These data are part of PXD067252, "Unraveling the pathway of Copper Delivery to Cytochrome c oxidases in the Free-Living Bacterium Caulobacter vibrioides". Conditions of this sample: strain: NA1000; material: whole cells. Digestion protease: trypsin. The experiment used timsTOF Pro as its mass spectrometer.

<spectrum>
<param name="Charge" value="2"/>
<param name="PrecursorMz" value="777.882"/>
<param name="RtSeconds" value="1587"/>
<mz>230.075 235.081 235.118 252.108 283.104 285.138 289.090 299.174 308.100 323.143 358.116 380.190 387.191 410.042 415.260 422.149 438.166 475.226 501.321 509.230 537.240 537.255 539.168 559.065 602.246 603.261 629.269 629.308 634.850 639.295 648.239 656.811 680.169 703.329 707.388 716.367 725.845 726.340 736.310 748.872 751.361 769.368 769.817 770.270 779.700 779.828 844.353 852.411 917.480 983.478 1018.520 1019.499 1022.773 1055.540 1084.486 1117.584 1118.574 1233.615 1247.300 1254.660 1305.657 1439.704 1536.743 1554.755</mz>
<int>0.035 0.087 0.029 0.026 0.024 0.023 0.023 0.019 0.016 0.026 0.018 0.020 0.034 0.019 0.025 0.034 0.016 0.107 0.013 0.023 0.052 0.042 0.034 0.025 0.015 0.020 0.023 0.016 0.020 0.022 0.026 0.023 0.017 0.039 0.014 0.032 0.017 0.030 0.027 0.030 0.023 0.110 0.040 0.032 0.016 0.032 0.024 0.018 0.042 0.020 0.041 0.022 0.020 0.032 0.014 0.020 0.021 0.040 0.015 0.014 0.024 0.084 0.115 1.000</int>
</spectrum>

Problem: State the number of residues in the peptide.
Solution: The peptide has 14 residues.

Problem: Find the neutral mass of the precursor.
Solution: 1553.749 Da. Working: subtract the proton mass 1.00728 from the m/z, then multiply by 2.

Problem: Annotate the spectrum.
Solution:
475.226: y4
703.329: y6
917.480: y8
1018.520: y9
1117.584: y10
252.108: b2
323.143: b3
438.166: b4
537.240: b5
751.361: b7
852.411: b8
235.081: b2-NH3
769.368: prec-NH3 2+

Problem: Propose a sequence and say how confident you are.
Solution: NHADVTLTIDNADR (prob. 0.99)

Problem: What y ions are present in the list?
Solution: y4, y6, y8, y9 and y10.